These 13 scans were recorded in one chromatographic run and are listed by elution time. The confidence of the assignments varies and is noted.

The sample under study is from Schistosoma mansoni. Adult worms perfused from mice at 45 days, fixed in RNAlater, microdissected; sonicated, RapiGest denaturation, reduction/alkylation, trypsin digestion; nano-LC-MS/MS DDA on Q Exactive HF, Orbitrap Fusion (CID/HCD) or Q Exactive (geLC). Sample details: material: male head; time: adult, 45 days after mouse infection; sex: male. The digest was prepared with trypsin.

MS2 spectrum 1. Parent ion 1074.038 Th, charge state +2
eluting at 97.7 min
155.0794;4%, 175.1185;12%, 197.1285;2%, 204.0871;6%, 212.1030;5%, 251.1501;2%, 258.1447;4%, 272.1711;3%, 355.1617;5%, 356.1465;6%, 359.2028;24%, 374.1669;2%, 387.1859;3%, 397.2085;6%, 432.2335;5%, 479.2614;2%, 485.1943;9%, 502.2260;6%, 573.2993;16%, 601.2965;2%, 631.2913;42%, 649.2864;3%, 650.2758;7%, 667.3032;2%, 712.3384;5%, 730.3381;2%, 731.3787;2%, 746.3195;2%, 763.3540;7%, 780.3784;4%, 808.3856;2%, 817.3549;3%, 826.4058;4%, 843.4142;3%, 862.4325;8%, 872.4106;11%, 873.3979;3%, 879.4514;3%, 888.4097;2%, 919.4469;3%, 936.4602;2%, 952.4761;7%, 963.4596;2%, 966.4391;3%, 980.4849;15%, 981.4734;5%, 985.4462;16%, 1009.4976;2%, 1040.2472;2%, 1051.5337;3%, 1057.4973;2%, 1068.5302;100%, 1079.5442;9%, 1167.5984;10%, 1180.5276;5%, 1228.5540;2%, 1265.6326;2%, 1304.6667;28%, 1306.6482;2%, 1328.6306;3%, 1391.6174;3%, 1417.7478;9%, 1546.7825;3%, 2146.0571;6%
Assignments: 175.1185 -> y1; 197.1285 -> int. VP; 251.1501 -> int. IH; 272.1711 -> y2; 359.2028 -> y3; 374.1669 -> b4; 479.2614 -> int. VEIH; 485.1943 -> b5-NH3; 502.2260 -> b5; 573.2993 -> y5; 601.2965 -> b6; 730.3381 -> b7; 826.4058 -> b8-NH3; 843.4142 -> b8; 872.4106 -> y8; 963.4596 -> b9-NH3; 980.4849 -> b9; 1068.5302 -> y10; 1079.5442 -> b10; 1167.5984 -> y11; 1304.6667 -> y12; 1417.7478 -> y13; 1546.7825 -> y14
Best match: STANQVEIHVPVPSDVDSPR
Confidence: near certain

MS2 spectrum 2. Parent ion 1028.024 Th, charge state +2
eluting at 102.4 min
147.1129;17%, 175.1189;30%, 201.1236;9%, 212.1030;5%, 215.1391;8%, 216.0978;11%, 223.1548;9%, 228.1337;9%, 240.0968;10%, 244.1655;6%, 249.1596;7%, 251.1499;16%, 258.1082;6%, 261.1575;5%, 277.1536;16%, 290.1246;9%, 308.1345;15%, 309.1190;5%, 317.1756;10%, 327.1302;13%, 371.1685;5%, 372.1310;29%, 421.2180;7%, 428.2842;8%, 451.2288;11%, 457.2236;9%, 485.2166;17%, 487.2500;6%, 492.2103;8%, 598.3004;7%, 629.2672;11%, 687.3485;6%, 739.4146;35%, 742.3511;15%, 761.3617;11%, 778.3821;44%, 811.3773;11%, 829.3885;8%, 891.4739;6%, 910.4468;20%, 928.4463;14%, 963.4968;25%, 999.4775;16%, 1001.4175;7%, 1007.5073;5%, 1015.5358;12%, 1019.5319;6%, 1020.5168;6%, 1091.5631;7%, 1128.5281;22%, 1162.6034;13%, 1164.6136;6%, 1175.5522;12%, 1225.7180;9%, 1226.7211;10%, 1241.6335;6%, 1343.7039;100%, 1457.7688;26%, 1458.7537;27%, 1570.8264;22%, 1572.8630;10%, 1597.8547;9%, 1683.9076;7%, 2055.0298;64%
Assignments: 175.1189 -> y1; 308.1345 -> b3-CH4SO; 372.1310 -> b3; 421.2180 -> b4-CH4SO; 457.2236 -> a4; 485.2166 -> b4; 598.3004 -> b5; 761.3617 -> y7-NH3; 778.3821 -> y7; 891.4739 -> y8; 1019.5319 -> y9; 1343.7039 -> y12; 1570.8264 -> y14; 1683.9076 -> y15; 2055.0298 -> parent
Best match: SM[Oxidation]HLLNPNLQIPNGYATR
Confidence: very likely

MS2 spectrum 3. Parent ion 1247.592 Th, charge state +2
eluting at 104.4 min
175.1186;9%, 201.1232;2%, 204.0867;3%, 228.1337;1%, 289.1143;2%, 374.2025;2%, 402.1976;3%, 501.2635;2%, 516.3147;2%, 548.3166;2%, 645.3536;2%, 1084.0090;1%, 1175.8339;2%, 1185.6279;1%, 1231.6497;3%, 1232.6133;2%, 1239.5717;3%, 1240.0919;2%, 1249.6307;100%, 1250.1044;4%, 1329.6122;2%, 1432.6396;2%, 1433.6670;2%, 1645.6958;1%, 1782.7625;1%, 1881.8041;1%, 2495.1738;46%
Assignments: 175.1186 -> y1; 289.1143 -> b3; 374.2025 -> a4; 402.1976 -> b4; 501.2635 -> b5; 548.3166 -> y4; 1329.6122 -> y11
Best match: SSNIVIVHAEDSTSNYNDIYPR
Confidence: very likely

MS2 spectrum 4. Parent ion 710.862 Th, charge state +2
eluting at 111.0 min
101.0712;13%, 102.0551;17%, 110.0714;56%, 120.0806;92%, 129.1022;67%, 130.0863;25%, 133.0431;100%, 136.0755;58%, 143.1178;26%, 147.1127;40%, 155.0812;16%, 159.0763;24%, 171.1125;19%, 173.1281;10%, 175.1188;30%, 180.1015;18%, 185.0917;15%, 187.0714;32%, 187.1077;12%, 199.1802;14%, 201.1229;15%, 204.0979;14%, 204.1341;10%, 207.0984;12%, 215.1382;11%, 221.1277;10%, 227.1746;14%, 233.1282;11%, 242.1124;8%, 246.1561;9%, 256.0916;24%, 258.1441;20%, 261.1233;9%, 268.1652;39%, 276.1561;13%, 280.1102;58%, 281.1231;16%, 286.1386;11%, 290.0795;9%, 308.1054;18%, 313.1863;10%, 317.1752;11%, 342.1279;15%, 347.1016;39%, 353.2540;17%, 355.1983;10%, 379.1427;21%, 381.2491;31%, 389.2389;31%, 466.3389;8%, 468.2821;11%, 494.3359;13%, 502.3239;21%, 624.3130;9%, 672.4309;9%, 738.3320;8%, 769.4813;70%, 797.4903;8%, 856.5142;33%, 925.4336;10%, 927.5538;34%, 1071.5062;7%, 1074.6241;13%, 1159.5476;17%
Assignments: 102.0551 -> E immonium; 120.0806 -> F immonium; 129.1022 -> y1-H2O; 130.0863 -> y1-NH3; 133.0431 -> C(cam) immonium; 147.1127 -> y1; 159.0763 -> a2; 187.0714 -> b2; 242.1124 -> int. SPG; 258.1441 -> y2-H2O; 268.1652 -> int. PGL; 276.1561 -> y2; 347.1016 -> b3; 355.1983 -> int. SPGL; 379.1427 -> int. C[Carbamidomethyl]FA; 381.2491 -> int. PGLL; 389.2389 -> y3; 494.3359 -> int. PGLLL; 502.3239 -> y4; 672.4309 -> y6; 769.4813 -> y7; 856.5142 -> y8; 927.5538 -> y9; 1074.6241 -> y10
Best match: GEC[Carbamidomethyl]FASPGLLLEK
Confidence: near certain

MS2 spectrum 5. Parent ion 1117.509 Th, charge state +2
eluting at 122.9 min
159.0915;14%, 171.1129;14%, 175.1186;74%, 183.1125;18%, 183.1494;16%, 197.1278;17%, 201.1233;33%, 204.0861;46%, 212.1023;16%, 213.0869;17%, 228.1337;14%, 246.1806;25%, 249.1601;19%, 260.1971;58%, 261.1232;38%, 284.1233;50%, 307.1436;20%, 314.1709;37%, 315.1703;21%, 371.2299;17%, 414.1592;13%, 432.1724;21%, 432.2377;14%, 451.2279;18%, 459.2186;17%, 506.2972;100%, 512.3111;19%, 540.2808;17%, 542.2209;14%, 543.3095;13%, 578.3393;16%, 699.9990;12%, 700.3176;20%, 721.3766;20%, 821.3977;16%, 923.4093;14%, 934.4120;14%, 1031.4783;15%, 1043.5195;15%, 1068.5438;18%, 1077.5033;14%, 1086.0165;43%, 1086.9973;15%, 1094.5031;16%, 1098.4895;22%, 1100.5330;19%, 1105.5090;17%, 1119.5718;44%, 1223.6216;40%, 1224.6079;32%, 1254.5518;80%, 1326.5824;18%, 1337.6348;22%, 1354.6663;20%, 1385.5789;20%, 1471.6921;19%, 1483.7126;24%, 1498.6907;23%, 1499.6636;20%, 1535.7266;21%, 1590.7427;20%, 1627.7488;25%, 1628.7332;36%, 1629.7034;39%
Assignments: 260.1971 -> y2; 284.1233 -> b3-H2O; 371.2299 -> y3-H2O; 821.3977 -> y13++; 923.4093 -> b15++; 1077.5033 -> y9-H2O; 1254.5518 -> b10; 1385.5789 -> b11; 1498.6907 -> b12; 1627.7488 -> b13
Best match: EATYQNFREDMIEAM[Oxidation]ELK
Confidence: very likely

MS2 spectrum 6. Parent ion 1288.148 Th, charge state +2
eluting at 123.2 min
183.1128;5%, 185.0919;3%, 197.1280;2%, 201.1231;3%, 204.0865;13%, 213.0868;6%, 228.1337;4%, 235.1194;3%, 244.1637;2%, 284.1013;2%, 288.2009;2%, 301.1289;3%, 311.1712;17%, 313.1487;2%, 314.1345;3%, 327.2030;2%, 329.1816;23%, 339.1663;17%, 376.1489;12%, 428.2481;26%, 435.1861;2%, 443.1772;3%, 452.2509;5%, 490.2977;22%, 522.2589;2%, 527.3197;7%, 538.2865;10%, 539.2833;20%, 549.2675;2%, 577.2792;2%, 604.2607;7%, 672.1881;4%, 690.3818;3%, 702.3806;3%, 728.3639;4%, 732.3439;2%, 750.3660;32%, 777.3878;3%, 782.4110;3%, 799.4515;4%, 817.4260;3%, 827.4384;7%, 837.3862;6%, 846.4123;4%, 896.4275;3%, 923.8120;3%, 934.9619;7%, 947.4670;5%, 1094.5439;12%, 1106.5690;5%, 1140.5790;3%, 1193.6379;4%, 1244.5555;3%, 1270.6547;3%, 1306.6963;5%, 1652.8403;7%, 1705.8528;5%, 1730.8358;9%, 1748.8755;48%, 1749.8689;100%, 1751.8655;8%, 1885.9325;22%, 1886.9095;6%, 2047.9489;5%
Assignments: 183.1128 -> b2-H2O; 185.0919 -> int. PS; 201.1231 -> b2; 213.0868 -> int. PD; 228.1337 -> int. QV; 235.1194 -> int. HP; 288.2009 -> y2; 301.1289 -> int. YH; 311.1712 -> b3-H2O; 314.1345 -> int. PSE; 327.2030 -> int. QVV; 329.1816 -> b3; 428.2481 -> b4; 443.1772 -> int. PSEE; 490.2977 -> y4; 527.3197 -> b5; 690.3818 -> b6; 702.3806 -> y6; 827.4384 -> b7; 934.9619 -> y17-NH3++; 947.4670 -> y9; 1094.5439 -> y10; 1140.5790 -> b10; 1306.6963 -> y12; 1730.8358 -> y16-H2O; 1748.8755 -> y16; 1749.8689 -> y16 iso1; 1885.9325 -> y17
Best match: VTQVVYHPSEELVFTGSPDTTLR
Confidence: very likely

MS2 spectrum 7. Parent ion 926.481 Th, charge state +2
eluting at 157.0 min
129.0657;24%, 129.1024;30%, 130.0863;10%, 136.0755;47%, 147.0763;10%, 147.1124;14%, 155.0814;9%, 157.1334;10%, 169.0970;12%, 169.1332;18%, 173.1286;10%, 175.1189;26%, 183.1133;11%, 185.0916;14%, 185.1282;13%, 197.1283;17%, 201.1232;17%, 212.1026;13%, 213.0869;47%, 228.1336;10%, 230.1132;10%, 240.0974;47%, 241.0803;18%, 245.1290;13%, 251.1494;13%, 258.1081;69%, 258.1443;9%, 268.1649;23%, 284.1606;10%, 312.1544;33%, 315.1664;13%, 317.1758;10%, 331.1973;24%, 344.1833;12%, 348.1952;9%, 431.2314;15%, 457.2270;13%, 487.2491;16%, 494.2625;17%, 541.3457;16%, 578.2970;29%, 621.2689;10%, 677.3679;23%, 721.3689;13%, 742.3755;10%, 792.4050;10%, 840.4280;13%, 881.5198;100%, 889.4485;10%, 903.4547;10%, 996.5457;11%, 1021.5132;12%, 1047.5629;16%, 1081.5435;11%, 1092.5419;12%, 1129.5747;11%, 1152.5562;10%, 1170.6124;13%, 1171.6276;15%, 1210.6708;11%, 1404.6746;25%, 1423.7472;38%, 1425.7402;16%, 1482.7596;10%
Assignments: 129.1024 -> y1-H2O; 130.0863 -> y1-NH3; 136.0755 -> Y immonium; 147.1124 -> y1; 230.1132 -> a2; 240.0974 -> b2-H2O; 241.0803 -> b2-NH3; 258.1081 -> b2; 268.1649 -> int. VPA; 312.1544 -> int. PDV; 331.1973 -> y3; 431.2314 -> int. PAVY; 494.2625 -> y4; 578.2970 -> int. PAVYF; 677.3679 -> int. PAVYFV; 903.4547 -> y7; 1170.6124 -> y10
Best match: EQIPDVPAVYFVYPSK
Confidence: very likely
Likely also present: EKLC[Carbamidomethyl]YVALDFEQEMGTAASSSALEK, charge 3, m/z 926.44; its peaks: 258.1443 -> b2; 721.3689 -> y7; 792.4050 -> y8; 1021.5132 -> y11; 1092.5419 -> b9; 1152.5562 -> y12

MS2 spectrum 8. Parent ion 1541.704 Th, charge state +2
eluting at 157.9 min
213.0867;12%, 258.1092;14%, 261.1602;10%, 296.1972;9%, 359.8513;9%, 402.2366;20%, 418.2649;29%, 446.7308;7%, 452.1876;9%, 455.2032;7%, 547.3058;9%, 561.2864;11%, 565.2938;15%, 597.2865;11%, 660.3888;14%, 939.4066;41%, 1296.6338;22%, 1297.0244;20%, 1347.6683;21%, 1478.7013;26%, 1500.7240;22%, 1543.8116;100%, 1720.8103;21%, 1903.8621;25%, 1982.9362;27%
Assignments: 418.2649 -> y4; 547.3058 -> y5; 660.3888 -> y6
Best match: M[Oxidation]MSGIHQDAPDFIEM[Oxidation]STEQEILETGIK
Confidence: long shot
Alternatives: M[Oxidation]M[Oxidation]SGIHQDAPDFIEMSTEQEILETGIK, long shot; MM[Oxidation]SGIHQDAPDFIEM[Oxidation]STEQEILETGIK, long shot

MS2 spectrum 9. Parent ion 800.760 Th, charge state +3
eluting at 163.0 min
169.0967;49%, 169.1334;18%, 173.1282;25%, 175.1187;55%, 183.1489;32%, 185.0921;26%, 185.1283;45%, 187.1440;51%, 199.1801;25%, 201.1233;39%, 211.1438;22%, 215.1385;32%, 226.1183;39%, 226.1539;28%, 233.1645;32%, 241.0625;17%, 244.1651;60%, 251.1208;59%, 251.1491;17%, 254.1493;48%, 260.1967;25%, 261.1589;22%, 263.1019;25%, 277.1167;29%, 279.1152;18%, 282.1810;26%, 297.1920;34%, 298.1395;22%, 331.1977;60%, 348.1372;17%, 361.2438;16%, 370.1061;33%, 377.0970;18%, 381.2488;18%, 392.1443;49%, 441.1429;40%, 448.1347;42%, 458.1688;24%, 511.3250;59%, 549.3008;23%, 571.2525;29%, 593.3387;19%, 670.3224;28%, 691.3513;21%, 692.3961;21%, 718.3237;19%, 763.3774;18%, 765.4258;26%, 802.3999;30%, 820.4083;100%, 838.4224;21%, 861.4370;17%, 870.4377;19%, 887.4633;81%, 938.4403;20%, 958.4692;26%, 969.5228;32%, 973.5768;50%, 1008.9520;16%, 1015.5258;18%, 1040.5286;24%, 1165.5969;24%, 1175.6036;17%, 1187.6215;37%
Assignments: 169.0967 -> b2; 226.1183 -> b3; 226.1539 -> y2-H2O; 244.1651 -> y2; 331.1977 -> y3; 670.3224 -> b12-NH3++; 692.3961 -> y6; 973.5768 -> y9
Best match: APGVFEFLHQETAPAIVYVSPK
Confidence: very likely

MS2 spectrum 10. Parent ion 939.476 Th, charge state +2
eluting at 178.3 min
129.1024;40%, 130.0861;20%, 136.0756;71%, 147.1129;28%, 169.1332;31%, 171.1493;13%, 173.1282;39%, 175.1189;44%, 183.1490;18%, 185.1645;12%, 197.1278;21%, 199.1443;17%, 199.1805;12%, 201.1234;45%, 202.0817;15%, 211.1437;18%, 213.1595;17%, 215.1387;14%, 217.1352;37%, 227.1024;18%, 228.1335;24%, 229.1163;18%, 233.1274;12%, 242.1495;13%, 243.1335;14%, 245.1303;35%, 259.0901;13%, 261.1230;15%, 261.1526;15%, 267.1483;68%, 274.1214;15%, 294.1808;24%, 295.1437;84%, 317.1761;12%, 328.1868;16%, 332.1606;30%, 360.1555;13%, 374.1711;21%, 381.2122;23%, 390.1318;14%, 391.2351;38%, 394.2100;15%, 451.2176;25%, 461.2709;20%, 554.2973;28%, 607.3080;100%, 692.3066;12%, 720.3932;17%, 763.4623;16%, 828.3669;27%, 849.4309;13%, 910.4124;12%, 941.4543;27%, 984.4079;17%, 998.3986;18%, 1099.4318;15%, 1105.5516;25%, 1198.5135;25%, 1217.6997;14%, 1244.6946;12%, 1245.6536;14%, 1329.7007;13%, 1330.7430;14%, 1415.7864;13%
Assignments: 129.1024 -> y1-H2O; 130.0861 -> y1-NH3; 147.1129 -> y1; 217.1352 -> a2; 245.1303 -> b2; 374.1711 -> b3; 381.2122 -> y3; 390.1318 -> int. MEE; 607.3080 -> y5; 720.3932 -> y6; 849.4309 -> y7; 1245.6536 -> y11-NH3
Best match: LMEELNSLVELPEFSK
Confidence: very likely
Likely also present: FFVLNSDIIC[Carbamidomethyl]NYPFK, charge 2, m/z 938.97; its peaks: 294.1808 -> y2; 295.1437 -> b2; 391.2351 -> y3; 394.2100 -> b3; 554.2973 -> y4; 828.3669 -> y6; 941.4543 -> y7

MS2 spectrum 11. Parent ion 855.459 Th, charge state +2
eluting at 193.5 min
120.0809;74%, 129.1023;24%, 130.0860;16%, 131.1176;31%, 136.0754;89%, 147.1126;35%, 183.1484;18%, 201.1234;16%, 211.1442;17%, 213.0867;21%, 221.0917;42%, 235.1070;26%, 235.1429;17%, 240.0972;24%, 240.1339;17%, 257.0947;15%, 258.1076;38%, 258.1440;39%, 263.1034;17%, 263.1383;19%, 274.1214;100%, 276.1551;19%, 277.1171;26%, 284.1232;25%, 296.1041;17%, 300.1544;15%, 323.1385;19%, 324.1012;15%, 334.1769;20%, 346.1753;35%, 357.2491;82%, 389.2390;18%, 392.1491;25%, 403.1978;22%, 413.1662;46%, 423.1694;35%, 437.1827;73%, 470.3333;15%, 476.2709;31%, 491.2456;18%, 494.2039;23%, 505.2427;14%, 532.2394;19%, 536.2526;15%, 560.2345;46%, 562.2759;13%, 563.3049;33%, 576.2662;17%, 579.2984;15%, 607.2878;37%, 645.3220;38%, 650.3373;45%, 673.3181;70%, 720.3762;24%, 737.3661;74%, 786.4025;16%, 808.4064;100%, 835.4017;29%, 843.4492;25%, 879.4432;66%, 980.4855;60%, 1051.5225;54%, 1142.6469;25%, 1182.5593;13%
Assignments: 120.0809 -> F immonium; 129.1023 -> y1-H2O; 130.0860 -> y1-NH3; 136.0754 -> Y immonium; 147.1126 -> y1; 221.0917 -> b2; 240.1339 -> int. GLS-H2O; 258.1440 -> int. GLS; 284.1232 -> int. PDA; 334.1769 -> b3; 357.2491 -> y3; 403.1978 -> b4-H2O; 413.1662 -> int. PDAE; 470.3333 -> y4; 560.2345 -> int. PDAEF; 673.3181 -> int. PDAEFL; 1142.6469 -> y10
Best match: YGLSFPDAEFLIPLK
Confidence: very likely
Likely also present: LC[Carbamidomethyl]YVALDFEQEM[Oxidation]ATAASSSSLEK, charge 3, m/z 856.06; its peaks: 274.1214 -> b2; 276.1551 -> y2; 389.2390 -> y3; 437.1827 -> b3; 476.2709 -> y4; 536.2526 -> b4; 563.3049 -> y5; 607.2878 -> b5; 650.3373 -> y6; 720.3762 -> b6; 737.3661 -> y7; 808.4064 -> y8; 835.4017 -> b7; 879.4432 -> y9; 980.4855 -> y10; 1051.5225 -> y11

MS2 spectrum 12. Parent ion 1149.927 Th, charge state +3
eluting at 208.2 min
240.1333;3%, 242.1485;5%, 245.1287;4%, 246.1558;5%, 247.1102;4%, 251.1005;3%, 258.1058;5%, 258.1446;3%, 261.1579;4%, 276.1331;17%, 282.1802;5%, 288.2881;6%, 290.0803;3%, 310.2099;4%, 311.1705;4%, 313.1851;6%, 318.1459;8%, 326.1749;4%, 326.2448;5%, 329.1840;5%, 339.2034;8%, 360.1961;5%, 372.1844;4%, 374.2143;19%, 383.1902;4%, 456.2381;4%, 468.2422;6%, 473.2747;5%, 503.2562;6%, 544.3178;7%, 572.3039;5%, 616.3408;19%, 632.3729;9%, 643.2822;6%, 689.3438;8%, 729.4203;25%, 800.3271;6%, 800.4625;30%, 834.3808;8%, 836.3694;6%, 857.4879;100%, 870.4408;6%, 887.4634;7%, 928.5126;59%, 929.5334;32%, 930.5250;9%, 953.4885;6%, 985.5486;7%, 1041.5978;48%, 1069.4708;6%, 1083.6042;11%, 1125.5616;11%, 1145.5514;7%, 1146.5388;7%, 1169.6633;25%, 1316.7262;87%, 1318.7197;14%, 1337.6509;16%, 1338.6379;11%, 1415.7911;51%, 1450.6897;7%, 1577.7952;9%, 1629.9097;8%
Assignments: 310.2099 -> b3; 473.2747 -> b4; 544.3178 -> y4; 1145.5514 -> b20++; 1337.6509 -> b11; 1577.7952 -> b28++
Best match: VIPYC[Carbamidomethyl]M[Oxidation]ELTTLSHSGEVRSLAIESLTHIFK
Confidence: toss-up

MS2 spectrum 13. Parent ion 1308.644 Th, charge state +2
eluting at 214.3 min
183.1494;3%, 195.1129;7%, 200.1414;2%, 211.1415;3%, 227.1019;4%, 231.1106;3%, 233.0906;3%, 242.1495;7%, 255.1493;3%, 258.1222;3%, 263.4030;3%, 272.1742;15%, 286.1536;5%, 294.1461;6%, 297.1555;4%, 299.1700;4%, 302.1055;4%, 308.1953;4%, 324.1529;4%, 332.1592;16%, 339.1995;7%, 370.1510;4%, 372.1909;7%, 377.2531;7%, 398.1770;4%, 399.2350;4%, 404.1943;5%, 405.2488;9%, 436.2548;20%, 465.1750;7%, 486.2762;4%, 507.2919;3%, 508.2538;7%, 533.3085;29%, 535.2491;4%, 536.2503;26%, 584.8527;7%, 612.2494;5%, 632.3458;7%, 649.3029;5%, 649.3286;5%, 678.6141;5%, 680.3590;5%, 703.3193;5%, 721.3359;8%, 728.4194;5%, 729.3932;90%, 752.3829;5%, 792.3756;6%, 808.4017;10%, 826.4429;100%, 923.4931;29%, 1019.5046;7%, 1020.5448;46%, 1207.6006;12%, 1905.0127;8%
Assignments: 183.1494 -> int. PI-CO; 195.1129 -> int. PP; 211.1415 -> int. PI; 227.1019 -> int. PE; 242.1495 -> b2; 294.1461 -> y2; 308.1953 -> int. PPI; 324.1529 -> int. PEP; 339.1995 -> int. PIQ; 372.1909 -> b3-NH3; 404.1943 -> y3-H2O; 405.2488 -> int. PPPI; 436.2548 -> int. PPIQ; 465.1750 -> int. YWD; 533.3085 -> int. PPPIQ; 535.2491 -> b4-NH3; 632.3458 -> y5; 721.3359 -> b5-NH3; 729.3932 -> y6; 826.4429 -> y7; 923.4931 -> y8; 1019.5046 -> b8-H2O; 1020.5448 -> y9
Best match: QLFYWDALGEFPEPPPPPIQFQ
Confidence: very likely